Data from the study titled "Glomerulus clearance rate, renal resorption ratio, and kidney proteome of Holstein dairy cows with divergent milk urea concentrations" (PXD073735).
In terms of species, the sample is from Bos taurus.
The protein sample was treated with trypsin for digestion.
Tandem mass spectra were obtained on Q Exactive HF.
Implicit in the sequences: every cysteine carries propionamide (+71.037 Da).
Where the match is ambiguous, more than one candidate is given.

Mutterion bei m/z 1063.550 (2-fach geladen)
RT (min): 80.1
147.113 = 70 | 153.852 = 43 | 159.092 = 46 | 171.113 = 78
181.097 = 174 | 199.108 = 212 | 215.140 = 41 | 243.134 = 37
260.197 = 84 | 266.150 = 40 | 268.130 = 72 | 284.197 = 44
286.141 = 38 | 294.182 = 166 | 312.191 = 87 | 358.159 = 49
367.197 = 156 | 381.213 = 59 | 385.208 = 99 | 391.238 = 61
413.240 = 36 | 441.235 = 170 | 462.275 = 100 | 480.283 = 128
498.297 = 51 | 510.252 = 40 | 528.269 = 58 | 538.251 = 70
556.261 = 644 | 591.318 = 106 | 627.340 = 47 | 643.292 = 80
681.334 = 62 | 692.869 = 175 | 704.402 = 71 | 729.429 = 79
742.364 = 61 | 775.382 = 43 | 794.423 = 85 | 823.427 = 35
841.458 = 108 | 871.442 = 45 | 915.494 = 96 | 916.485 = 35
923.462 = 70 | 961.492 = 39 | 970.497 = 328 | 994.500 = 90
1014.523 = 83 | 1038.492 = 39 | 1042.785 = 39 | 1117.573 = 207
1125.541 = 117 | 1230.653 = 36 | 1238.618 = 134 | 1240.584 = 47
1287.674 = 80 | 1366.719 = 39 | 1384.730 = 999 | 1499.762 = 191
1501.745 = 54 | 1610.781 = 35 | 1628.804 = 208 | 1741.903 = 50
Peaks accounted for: 147.11: y1, 260.20: y2, 391.24: y3, 462.28: y4, 591.32: y5, 704.40: y6, 841.46: y7, 970.50: y8, 1117.57: y9, 1230.65: y10, 1287.67: y11, 1384.73: y12, 692.87: y12(2+), 1499.76: y13, 1628.80: y14, 1741.90: y15, 871.44: y15(2+), 385.21: b4, 498.30: b5, 627.34: b6, 742.36: b7, 1366.72: y12-H2O, 1610.78: y14-H2O, 961.49: y17-H2O(2+), 266.15: b3-H2O, 367.20: b4-H2O, 480.28: b5-H2O, 171.11: int(GI), 181.10: int(PT-H2O), 199.11: int(PT), 215.14: int(TI), 243.13: int(IE), 268.13: int(SPT-H2O), 286.14: int(SPT), 294.18: int(PTI-H2O), 312.19: int(PTI), 358.16: int(IED), 441.24: int(PTIE), 556.26: int(PTIED), 681.33: int(PGIFEH)
Possible peptides:
  VSPTIEDPGIFEHIEAMLK	confident
Modifications: none
Matched intensity: 78%
Cleavages seen: 15 of 18
Protein: Acyl-CoA synthetase short-chain family member 3, mitochondrial (ACSS3, A7MB45)
Position in protein: 665-683
Taxon: Bos taurus
Neutral mass: 2125.085 Da
Order taken from the database: V1-T4